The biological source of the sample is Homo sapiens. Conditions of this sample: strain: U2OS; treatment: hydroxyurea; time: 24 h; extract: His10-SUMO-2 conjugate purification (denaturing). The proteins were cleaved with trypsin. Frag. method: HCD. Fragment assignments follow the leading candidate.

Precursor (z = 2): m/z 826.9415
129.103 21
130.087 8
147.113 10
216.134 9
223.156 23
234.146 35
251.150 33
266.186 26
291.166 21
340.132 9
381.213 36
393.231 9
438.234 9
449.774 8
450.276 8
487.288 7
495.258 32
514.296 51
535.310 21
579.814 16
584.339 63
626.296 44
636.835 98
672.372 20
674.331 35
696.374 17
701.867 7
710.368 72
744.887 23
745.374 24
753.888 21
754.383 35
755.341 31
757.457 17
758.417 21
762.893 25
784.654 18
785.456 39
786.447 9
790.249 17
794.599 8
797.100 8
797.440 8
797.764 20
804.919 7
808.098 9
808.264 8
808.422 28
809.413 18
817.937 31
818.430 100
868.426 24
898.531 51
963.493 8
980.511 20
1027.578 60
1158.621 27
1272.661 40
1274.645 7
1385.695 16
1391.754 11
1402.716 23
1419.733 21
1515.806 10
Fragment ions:
129.103	y1-18
130.087	y1-17
147.113	y1
216.134	y2-18
223.156	a2
234.146	y2
251.150	b2
381.213	y3
393.231	b6^2+
449.774	b7^2+
450.276	b7^2+ M+1
495.258	y4
514.296	b8^2+
535.310	b4
579.814	b9^2+
626.296	y5
636.835	b10^2+
672.372	b5
701.867	y11^2+
710.368	b11^2+
744.887	b12-18^2+
745.374	b12-17^2+
753.888	b12^2+
755.341	y6
757.457	a6
758.417	y12^2+
785.456	b6
817.937	parent-18^2+
818.430	parent-17^2+
868.426	y7
898.531	b7
963.493	y8-18
1027.578	b8
1158.621	b9
1272.661	b10
1385.695	y11-17
1402.716	y11
1419.733	b11
1515.806	y12
Suggested sequence: HLQRHILEMNFSK [confident]
Molecular formula: C73H117N23O19S
Bonds covered: 11 of 12
Source protein: Protein Wiz (WIZ, O95785)
Location: 1618-1630
Taxon: Homo sapiens
Residues whose order the peaks leave open: Q3-R4